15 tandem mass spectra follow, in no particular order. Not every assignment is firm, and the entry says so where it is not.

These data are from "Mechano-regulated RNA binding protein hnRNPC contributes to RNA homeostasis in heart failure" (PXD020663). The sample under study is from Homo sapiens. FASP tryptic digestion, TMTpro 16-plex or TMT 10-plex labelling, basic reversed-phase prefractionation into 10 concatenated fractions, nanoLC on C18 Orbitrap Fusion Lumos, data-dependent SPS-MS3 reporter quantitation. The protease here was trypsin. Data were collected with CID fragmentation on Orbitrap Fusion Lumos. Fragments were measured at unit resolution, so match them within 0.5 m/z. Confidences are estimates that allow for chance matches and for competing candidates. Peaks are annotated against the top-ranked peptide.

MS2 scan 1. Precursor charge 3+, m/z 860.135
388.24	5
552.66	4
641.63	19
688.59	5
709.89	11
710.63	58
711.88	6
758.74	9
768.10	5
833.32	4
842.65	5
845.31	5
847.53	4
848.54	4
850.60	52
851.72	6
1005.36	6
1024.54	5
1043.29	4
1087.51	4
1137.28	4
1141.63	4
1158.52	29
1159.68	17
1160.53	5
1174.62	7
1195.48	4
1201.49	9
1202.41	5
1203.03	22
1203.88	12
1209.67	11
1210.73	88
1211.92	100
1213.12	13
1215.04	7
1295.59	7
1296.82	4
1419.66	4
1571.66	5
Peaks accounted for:
* 709.89 = b13^3
* 710.63 = y7^2
* 768.10 = y8^2
* 850.60 = y5
* 851.72 = y5 13C
* 1158.52 = b7
* 1159.68 = b7 13C
* 1295.59 = b8
* 1419.66 = y7
Ranking:
  [TMTpro]-TYTC[Carbamidomethyl]NVDHK[TMTpro]PSNTK[TMTpro] isolated at M+1 (strong)
Residues whose order the peaks leave open: T1-V6, P10-T13

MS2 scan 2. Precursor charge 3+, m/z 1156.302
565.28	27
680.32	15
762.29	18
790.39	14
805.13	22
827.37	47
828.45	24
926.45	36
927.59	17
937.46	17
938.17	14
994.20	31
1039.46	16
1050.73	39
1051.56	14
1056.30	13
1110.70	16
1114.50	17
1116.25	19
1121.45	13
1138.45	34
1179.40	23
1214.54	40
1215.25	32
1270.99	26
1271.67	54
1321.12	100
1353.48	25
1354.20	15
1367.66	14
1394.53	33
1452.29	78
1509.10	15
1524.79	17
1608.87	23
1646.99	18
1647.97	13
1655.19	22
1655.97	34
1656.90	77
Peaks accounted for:
* 565.28 = y2
* 680.32 = y3
* 762.29 = b4
* 805.13 = b9^2
* 827.37 = y4
* 828.45 = y4 13C
* 926.45 = y5
* 927.59 = y5 13C
* 937.46 = b11^2
* 994.20 = b12^2
* 1039.46 = y6
* 1050.73 = b13^2
* 1110.70 = y7
* 1114.50 = b14^2
* 1179.40 = b15^2
* 1214.54 = b16^2
* 1271.67 = b17^2
* 1321.12 = b18^2
* 1353.48 = y18^2
* 1367.66 = y9
* 1394.53 = b19^2
* 1509.10 = b21^2
* 1524.79 = y21^2
* 1608.87 = b9
Ranking:
  [TMTpro]-NN[Deamidated]IDK[TMTpro]LEGDHQLIQEALVFDNK[TMTpro] (weak)
  [TMTpro]-N[Deamidated]NIDK[TMTpro]LEGDHQLIQEALVFDNK[TMTpro] (very weak)
The doubt is over which residue is modified.
From protein: Alpha-actinin-2 (ACTN2, P35609)

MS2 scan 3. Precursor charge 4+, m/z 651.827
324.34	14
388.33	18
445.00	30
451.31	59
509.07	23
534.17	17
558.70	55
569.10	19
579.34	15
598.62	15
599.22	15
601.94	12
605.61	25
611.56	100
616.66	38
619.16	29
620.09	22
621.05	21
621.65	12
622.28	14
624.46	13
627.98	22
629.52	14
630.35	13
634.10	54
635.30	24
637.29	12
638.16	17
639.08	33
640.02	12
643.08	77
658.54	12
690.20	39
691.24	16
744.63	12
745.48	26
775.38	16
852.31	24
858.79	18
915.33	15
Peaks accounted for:
* 534.17 = b2
* 619.16 = y5
* 690.20 = y6
* 691.24 = y6 13C
* 744.63 = y13^2
* 775.38 = b4
* 858.79 = y15^2
* 915.33 = y16^2
Ranking:
  [TMTpro]-NDLQLQVQAEQDNLADAEER isolated at M+1 (strong)
From protein: Myosin-7 (MYH7, P12883) | Residues whose order the peaks leave open: N1-D2, L3-Q4, Q6-V7, Q8-L14, D16-R20

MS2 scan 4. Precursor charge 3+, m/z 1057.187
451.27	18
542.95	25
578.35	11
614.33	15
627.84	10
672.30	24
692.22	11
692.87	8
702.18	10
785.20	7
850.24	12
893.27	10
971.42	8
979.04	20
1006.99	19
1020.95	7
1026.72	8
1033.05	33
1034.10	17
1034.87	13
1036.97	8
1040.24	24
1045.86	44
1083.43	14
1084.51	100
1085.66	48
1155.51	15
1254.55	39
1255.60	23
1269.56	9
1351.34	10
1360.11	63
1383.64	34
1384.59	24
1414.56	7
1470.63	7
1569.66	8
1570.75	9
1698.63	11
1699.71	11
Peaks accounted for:
* 451.27 = y1
* 542.95 = b7^2
* 614.33 = y2
* 672.30 = b3
* 971.42 = y5 or b6
* 1084.51 = b7
* 1085.66 = b7 13C
* 1155.51 = b18-18^2 or b18-17^2
* 1269.56 = b20-18^2 or b20-17^2
* 1360.11 = b21^2
Ranking:
  [TMTpro]-GFYPSDISVEWESNGQPENNYK[TMTpro] isolated at M+1 (weak)
  [TMTpro]-GFYPSDISVEWESNGQPEN[Deamidated]NYK[TMTpro] (very weak)
The 1 Da shift has two readings: isotope or deamidation.

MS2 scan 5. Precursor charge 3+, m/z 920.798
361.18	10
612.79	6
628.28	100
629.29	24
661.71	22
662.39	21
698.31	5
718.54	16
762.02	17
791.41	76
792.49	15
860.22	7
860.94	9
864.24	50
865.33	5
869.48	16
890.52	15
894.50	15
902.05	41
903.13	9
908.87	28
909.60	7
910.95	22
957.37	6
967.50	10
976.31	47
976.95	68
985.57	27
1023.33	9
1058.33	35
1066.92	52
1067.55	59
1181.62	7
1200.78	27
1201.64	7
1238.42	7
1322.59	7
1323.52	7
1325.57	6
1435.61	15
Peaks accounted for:
* 361.18 = y3
* 612.79 = b7^2
* 628.28 = y6
* 629.29 = y6 13C
* 661.71 = b8^2
* 718.54 = b9^2
* 762.02 = b10^2
* 791.41 = y7
* 792.49 = y7 13C
* 860.94 = b13-17^2 or b13-18^2
* 869.48 = b13^2
* 910.95 = b14-18^2
* 967.50 = a5
* 976.95 = b15-18^2 or b15-17^2
* 985.57 = b15^2
* 1023.33 = y9
* 1066.92 = b16^2
* 1181.62 = y11
* 1200.78 = b19^2
* 1238.42 = y12
* 1322.59 = b8
* 1323.52 = b8 13C
* 1325.57 = y13
* 1435.61 = b9
Ranking:
  [TMTpro]-K[Succinyl]DLYANNVLSGGTTMYPGIADR (weak)

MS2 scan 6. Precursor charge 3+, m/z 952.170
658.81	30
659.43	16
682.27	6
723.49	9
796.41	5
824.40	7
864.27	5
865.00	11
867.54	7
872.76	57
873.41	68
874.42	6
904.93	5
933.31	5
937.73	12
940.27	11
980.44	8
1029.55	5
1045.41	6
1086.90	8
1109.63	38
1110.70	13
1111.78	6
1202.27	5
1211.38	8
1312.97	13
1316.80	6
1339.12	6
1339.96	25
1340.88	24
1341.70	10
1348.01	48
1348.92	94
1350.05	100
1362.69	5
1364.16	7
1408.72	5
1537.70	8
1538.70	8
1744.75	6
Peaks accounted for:
* 658.81 = b8^2
* 682.27 = y4
* 723.49 = b9^2
* 796.41 = y5
* 867.54 = y6
* 873.41 = b12^2
* 904.93 = y14^2
* 937.73 = b13^2
* 980.44 = y7
* 1029.55 = b15^2
* 1045.41 = b6
* 1086.90 = b16^2
* 1109.63 = y8
* 1110.70 = y8 13C
* 1202.27 = b19^2
* 1316.80 = b8
* 1408.72 = y11
* 1537.70 = y12
* 1538.70 = y12 13C
* 1744.75 = b12
Ranking:
  [TMTpro]-RQAQQERDELADEIANSSGK[TMTpro] isolated at M+1 (strong)
From protein: Myosin-9 (MYH9, P35579) | Residues whose order the peaks leave open: R1-E6, R7-D8, L10-D12, S17-G19

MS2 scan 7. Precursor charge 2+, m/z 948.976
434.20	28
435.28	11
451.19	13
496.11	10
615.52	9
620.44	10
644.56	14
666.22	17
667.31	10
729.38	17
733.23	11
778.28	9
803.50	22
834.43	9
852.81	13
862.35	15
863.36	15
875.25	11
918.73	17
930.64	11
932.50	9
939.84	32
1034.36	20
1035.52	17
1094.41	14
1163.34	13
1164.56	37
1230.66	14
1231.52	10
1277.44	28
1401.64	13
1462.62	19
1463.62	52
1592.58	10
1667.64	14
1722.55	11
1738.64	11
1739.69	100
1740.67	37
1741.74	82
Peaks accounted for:
* 434.20 = b1
* 435.28 = b1 13C
* 496.11 = y4
* 620.44 = b2
* 666.22 = y6
* 667.31 = y6 13C
* 729.38 = b10^2
* 733.23 = b3
* 803.50 = y7
* 834.43 = a4
* 862.35 = b4
* 939.84 = parent-18^2
* 1034.36 = y9
* 1035.52 = y9 13C
* 1163.34 = y10
* 1230.66 = b7
* 1231.52 = b7 13C
* 1462.62 = y12
Ranking:
  [TMTpro]-EWIEC[Carbamidomethyl]AHGIGYTR isolated at M+1 (very strong)
From protein: NADH dehydrogenase [ubiquinone] iron-sulfur protein 5 (NDUFS5, O43920) | Residues whose order the peaks leave open: C5-A6, G8-I9, Y11-R13

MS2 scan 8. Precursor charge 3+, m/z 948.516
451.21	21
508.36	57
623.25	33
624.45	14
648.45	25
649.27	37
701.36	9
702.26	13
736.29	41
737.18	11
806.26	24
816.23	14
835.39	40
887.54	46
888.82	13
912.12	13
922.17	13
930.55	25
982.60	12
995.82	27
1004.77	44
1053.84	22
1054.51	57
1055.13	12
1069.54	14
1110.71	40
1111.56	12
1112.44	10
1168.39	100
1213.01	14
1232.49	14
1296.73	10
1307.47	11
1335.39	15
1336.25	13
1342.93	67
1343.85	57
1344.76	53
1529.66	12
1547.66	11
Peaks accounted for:
* 451.21 = y1
* 508.36 = y2
* 623.25 = y3
* 624.45 = y3 13C
* 649.27 = b6^2
* 701.36 = y10-17^2 or y10-18^2
* 736.29 = y4
* 737.18 = y4 13C
* 806.26 = b9^2
* 835.39 = y5
* 887.54 = b10^2
* 982.60 = y6
* 1004.77 = b12^2
* 1054.51 = b13^2
* 1069.54 = y7
* 1110.71 = b14^2
* 1168.39 = b15^2
* 1232.49 = y8
* 1296.73 = b6
* 1529.66 = y11-17
Ranking:
  [TMTpro]-DVTK[TMTpro]EDQGEYSFVIDGK[TMTpro] isolated at M+1 (very strong)
From protein: Titin (TTN, Q8WZ42) | Residues whose order the peaks leave open: D1-D6, Q7-E9

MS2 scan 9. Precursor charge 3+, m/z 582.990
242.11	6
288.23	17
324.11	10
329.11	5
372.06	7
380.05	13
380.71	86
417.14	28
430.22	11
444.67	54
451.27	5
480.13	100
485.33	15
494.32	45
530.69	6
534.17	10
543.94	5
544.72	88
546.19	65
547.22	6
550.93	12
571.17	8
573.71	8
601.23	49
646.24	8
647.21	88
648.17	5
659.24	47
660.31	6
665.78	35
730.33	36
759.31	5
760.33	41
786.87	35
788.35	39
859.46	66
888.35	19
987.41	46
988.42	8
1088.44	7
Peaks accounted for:
* 288.23 = y2
* 324.11 = b3^2
* 417.14 = y3
* 430.22 = y7^2
* 480.13 = b6^2
* 485.33 = y8-18^2
* 494.32 = y8^2
* 534.17 = b2
* 544.72 = b7^2
* 546.19 = y4
* 547.22 = y4 13C
* 550.93 = y9^2
* 601.23 = b8^2
* 647.21 = b3
* 648.17 = b3 13C
* 659.24 = y5
* 660.31 = y5 13C
* 665.78 = b9^2
* 730.33 = b10^2
* 760.33 = b4
* 786.87 = b11^2
* 788.35 = y6
* 859.46 = y7
* 888.35 = b5
* 987.41 = y8
* 988.42 = y8 13C
* 1088.44 = b7
Ranking:
  [TMTpro]-NN[Deamidated]LLQAELEELR (weak)
  [TMTpro]-N[Deamidated]NLLQAELEELR (weak)
The doubt is over which residue is modified.

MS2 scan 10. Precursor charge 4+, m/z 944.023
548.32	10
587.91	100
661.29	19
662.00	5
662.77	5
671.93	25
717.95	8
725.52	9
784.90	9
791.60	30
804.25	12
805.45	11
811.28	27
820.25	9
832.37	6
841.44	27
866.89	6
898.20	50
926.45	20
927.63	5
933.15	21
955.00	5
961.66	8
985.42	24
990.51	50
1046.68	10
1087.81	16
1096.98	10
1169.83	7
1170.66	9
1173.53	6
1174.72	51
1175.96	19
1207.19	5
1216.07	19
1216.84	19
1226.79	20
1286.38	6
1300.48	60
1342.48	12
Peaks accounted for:
* 548.32 = y2
* 587.91 = y5^2
* 661.29 = y6^2
* 671.93 = b9^2
* 717.95 = y7^2
* 784.90 = b11^2
* 791.60 = y8^2
* 804.25 = b4
* 811.28 = y17^3
* 841.44 = b12^2 or y9^2
* 898.20 = b13^2
* 926.45 = b14^2
* 933.15 = y11^2
* 955.00 = b15^2
* 961.66 = y12^2
* 990.51 = y13^2 or y22^3
* 1046.68 = y14^2
* 1096.98 = b18^2
* 1169.83 = b19^2
* 1174.72 = y5
* 1207.19 = y17-18^2
* 1216.07 = y17^2
* 1226.79 = b20^2
* 1300.48 = b21^2
* 1342.48 = b9
Ranking:
  [TMTpro]-THTC[Carbamidomethyl]PPC[Carbamidomethyl]P[Oxidation]APELLGGPSVFLFPPK[TMTpro]PK[TMTpro] (very weak)
  [TMTpro]-THTC[Carbamidomethyl]PP[Oxidation]C[Carbamidomethyl]PAPELLGGPSVFLFPPK[TMTpro]PK[TMTpro] (very weak)
  [TMTpro]-THTC[Carbamidomethyl]P[Oxidation]PC[Carbamidomethyl]PAPELLGGPSVFLFPPK[TMTpro]PK[TMTpro] (very weak)
  [TMTpro]-TH[Oxidation]TC[Carbamidomethyl]PPC[Carbamidomethyl]PAPELLGGPSVFLFPPK[TMTpro]PK[TMTpro] (very weak)
The doubt is over which residue is modified.

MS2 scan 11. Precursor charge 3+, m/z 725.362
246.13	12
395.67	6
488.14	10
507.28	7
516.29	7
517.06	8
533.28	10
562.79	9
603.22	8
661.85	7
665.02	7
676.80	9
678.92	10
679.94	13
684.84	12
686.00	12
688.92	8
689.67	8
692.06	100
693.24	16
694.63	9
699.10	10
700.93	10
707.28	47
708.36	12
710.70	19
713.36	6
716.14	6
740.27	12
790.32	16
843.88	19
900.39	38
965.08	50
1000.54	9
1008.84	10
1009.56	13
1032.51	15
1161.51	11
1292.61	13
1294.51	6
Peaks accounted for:
* 246.13 = y2
* 395.67 = b3^2
* 488.14 = y4
* 507.28 = y8^2
* 517.06 = b5^2
* 533.28 = b1
* 562.79 = y9-18^2 or b10^3
* 603.22 = y5
* 740.27 = y6
* 790.32 = b3
* 843.88 = b10^2
* 900.39 = b11^2 or y7
* 965.08 = b12^2
* 1000.54 = b13^2
* 1032.51 = b5
* 1161.51 = b6
Ranking:
  [TMTpro]-K[Succinyl]QELEEIC[Carbamidomethyl]HDLEAR (strong)
From protein: Myosin-9 (MYH9, P35579) | Residues whose order the peaks leave open: Q2-E3, L4-E5, I7-C8, L11-E12

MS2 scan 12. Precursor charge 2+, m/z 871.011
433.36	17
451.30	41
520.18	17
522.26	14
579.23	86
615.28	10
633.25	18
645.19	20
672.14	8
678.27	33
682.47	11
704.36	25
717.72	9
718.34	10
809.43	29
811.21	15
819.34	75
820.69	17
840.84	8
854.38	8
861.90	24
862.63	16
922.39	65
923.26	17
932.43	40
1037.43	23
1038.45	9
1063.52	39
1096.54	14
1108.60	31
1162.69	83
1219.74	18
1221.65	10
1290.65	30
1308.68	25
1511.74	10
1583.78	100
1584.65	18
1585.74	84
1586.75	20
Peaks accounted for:
* 433.36 = b1
* 451.30 = y1
* 520.18 = b2
* 522.26 = y2
* 579.23 = y3
* 615.28 = b3-18
* 633.25 = b3
* 678.27 = y4
* 704.36 = b4
* 809.43 = y5
* 819.34 = b5
* 861.90 = parent-18^2
* 922.39 = y6
* 923.26 = y6 13C
* 932.43 = b6
* 1037.43 = y7
* 1038.45 = y7 13C
* 1063.52 = b7
* 1108.60 = y8
* 1162.69 = b8
* 1219.74 = b9
* 1221.65 = y9
* 1290.65 = b10
* 1308.68 = y10
Ranking:
  [TMTpro]-QSIADLMVGAK[TMTpro] (very strong)
From protein: Myosin-binding protein C, cardiac-type (MYBPC3, Q14896) | Residues whose order the peaks leave open: none

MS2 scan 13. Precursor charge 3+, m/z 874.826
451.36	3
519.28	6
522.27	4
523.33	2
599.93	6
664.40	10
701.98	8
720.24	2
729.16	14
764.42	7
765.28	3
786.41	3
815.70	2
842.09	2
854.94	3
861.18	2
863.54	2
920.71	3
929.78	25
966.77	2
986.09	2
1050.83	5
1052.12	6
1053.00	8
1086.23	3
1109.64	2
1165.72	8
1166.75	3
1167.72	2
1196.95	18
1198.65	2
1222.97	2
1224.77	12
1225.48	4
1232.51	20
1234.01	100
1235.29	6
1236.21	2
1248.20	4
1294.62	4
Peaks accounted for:
* 451.36 = y1
* 519.28 = b2
* 522.27 = y2
* 523.33 = y2 13C
* 599.93 = y7^2
* 664.40 = y8^2
* 701.98 = y12^3
* 729.16 = y9^2
* 764.42 = y4
* 765.28 = y4 13C
* 786.41 = y10^2
* 920.71 = b10-18^2
* 929.78 = b10^2
* 1052.12 = y12^2
* 1086.23 = b13^2
* 1165.72 = b5
* 1166.75 = b5 13C
* 1198.65 = y7
* 1294.62 = b6
Ranking:
  [TMTpro]-VDK[TMTpro]VDEERYDIEAK[TMTpro] isolated at M+1 (very strong)
From protein: Troponin I, cardiac muscle (TNNI3, P19429) | Residues whose order the peaks leave open: V1-D2, K3-V4, R8-D10, I11-E12

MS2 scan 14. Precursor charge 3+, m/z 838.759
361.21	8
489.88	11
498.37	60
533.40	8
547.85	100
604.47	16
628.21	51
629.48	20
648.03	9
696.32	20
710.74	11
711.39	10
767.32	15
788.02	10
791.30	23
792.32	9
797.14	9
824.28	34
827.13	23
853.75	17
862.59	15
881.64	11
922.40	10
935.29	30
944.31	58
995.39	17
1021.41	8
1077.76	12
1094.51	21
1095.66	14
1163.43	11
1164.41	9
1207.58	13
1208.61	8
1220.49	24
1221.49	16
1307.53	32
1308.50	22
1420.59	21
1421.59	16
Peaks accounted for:
* 361.21 = y3
* 498.37 = b6^2
* 547.85 = b7^2
* 604.47 = b8^2
* 628.21 = y6
* 696.32 = b3
* 710.74 = y14^2
* 767.32 = b4
* 788.02 = b13-18^2
* 791.30 = y7
* 792.32 = y7 13C
* 797.14 = b13^2
* 862.59 = b14^2
* 922.40 = y8
* 944.31 = b15^2
* 995.39 = b6
* 1021.41 = b17^2
* 1077.76 = b18^2
* 1094.51 = b7
* 1095.66 = b7 13C
* 1163.43 = y11
* 1164.41 = y11 13C
* 1207.58 = b8
* 1208.61 = b8 13C
* 1220.49 = y12
* 1221.49 = y12 13C
* 1307.53 = y13
* 1308.50 = y13 13C
* 1420.59 = y14
* 1421.59 = y14 13C
Ranking:
  [TMTpro]-DLYANNVLSGGTT[Dehydrated]MYPGIADR (weak)
  [TMTpro]-DLYANNVLSGGT[Dehydrated]TMYPGIADR (weak)
  [TMTpro]-DLYANNVLS[Dehydrated]GGTTMYPGIADR (very weak)
The doubt is over which residue is modified.

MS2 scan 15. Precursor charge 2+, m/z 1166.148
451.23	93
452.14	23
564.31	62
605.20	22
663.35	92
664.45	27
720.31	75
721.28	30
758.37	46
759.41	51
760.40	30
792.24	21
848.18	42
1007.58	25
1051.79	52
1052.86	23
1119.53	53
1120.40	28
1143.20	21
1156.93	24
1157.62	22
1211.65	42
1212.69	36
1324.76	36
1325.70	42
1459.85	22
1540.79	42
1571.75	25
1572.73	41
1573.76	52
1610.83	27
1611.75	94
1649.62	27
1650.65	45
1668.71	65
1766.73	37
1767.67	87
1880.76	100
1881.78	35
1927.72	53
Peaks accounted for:
* 451.23 = y1
* 452.14 = y1 13C
* 564.31 = y2
* 605.20 = b3
* 663.35 = y3
* 664.45 = y3 13C
* 720.31 = b4
* 721.28 = b4 13C
* 759.41 = y4-17
* 760.40 = y4-17 13C
* 1051.79 = y7
* 1052.86 = y7 13C
* 1119.53 = b9
* 1120.40 = b9 13C
* 1157.62 = parent-17^2
* 1211.65 = y8
* 1212.69 = y8 13C
* 1324.76 = y9
* 1610.83 = y13
* 1649.62 = b14-18
* 1766.73 = b15
Ranking:
  [TMTpro]-VSNDAGSALC[Carbamidomethyl]TSSIVIK[TMTpro] isolated at M+1 (moderate)
  [TMTpro]-VSN[Deamidated]DAGSALC[Carbamidomethyl]TSSIVIK[TMTpro] (very weak)
The 1 Da shift has two readings: isotope or deamidation.
From protein: Titin (TTN, Q8WZ42)